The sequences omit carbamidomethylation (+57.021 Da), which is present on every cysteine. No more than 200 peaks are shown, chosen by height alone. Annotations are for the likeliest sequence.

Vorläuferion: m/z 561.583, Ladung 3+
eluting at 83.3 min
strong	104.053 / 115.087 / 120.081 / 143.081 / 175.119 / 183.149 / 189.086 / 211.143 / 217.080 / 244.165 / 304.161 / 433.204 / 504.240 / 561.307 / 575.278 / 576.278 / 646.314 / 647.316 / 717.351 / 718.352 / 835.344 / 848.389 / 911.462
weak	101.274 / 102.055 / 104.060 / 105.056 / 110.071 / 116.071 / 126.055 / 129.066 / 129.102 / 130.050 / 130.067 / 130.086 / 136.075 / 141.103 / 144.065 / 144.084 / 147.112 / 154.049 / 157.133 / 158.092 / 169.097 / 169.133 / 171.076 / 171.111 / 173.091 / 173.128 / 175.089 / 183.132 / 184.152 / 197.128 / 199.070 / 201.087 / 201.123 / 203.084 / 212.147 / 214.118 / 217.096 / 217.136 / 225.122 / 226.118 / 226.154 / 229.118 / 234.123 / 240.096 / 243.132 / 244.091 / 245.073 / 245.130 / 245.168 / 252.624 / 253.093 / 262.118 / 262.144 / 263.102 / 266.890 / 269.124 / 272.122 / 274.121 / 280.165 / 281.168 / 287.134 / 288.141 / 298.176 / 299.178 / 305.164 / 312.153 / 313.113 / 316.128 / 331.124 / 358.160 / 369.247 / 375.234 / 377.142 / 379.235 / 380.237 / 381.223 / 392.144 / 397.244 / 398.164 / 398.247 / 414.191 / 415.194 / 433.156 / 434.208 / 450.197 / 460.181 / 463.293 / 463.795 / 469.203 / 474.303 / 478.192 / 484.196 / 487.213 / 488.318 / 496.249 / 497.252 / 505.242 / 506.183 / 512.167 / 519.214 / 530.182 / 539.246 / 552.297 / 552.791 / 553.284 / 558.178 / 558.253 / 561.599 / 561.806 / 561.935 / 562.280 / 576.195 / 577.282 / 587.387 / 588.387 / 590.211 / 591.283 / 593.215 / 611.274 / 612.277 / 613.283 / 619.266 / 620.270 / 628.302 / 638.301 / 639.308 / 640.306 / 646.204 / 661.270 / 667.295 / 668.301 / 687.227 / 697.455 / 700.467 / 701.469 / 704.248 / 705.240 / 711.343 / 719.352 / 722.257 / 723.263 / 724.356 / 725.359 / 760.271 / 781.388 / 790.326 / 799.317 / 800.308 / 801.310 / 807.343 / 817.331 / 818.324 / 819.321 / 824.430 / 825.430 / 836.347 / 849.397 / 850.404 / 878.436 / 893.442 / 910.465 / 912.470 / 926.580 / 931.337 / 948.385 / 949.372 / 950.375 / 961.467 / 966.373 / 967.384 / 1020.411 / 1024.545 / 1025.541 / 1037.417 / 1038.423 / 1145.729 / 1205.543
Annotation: imm. E at 102.055 | imm. M at 104.053 | imm. M iso1 at 105.056 | int. AA-28 at 115.087 | imm. F at 120.081 | int. AA at 143.081 | int. AA iso1 at 144.084 | y1-17 at 158.092 | int. AE-28 at 173.091 | int. MA-28 at 175.089 | y1 at 175.119 | a2 at 189.086 | b2-18 at 199.070 | int. AE at 201.087 | int. MA at 203.084 | int. AAA at 214.118 | b2 at 217.080 | int. LM-28 at 217.136 | int. EL-18 at 225.122 | int. NF-28 at 234.123 | int. EL at 243.132 | int. EN at 244.091 | int. LM at 245.130 | y4^2 at 252.624 | int. NF at 262.118 | int. FD at 263.102 | int. AAE at 272.122 | int. MAA at 274.121 | y2-17 at 287.134 | y5^2 at 288.141 | y2 at 304.161 | y2 iso1 at 305.164 | b3-18 at 313.113 | b3 at 331.124 | int. DEL at 358.160 | int. NFD at 377.142 | int. FDE at 392.144 | y3-18 at 415.194 | y3 at 433.204 | y3 iso1 at 434.208 | a4 at 450.197 | b4-18 at 460.181 | b4 at 478.192 | y4-17 at 487.213 | y4 at 504.240 | y4 iso1 at 505.242 | int. ENFD at 506.183 | y5-17 at 558.253 | y5 at 575.278 | b5-17 at 576.195 | y5 iso1 at 576.278 | y5 iso2 at 577.282 | b5 at 593.215 | y6-18 at 628.302 | y6 at 646.314 | y6 iso1 at 647.316 | y12-17^2 at 668.301 | b6-18 at 704.248 | b6-17 at 705.240 | y7 at 717.351 | y7 iso1 at 718.352 | y7 iso2 at 719.352 | b6 at 722.257 | b6 iso1 at 723.263 | b7-18 at 817.331 | b7-17 at 818.324 | b7-17 iso1 at 819.321 | b7 at 835.344 | b7 iso1 at 836.347 | y8 at 848.389 | y8 iso1 at 849.397 | y8 iso2 at 850.404 | y9 at 961.467 | b9 at 1037.417 | b9 iso1 at 1038.423 | y11 at 1205.543
Assignment: SENFDELMAAAAEER
Assignment confidence: 0.99
Chemical formula: C69H107N19O28S
Backbone bonds with an ion: 13 of 14
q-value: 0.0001
Organism: Marchantia polymorpha
Measured neutral mass: 1681.727 Da
Order not fixed by the main ion series: S1-E2

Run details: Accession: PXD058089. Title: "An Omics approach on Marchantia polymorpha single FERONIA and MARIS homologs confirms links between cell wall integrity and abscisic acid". Species of origin: Marchantia polymorpha. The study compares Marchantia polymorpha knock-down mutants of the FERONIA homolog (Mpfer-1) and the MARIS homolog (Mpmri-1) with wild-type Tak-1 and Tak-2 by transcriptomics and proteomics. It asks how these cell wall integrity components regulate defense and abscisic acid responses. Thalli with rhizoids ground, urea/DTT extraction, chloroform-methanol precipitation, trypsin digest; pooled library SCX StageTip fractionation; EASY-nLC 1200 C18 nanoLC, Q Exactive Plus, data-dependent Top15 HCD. Recorded for this sample: run type: fraction series; material: thallus with rhizoids; pooled conditions: Tak-1, Tak-2, Mpfer-1, Mpmri-1; extract: strong cation exchange fractionation; fraction: SCX fraction 7. The sample was digested using trypsin. The fragmentation method was HCD, and the measurements were made on Q Exactive Plus.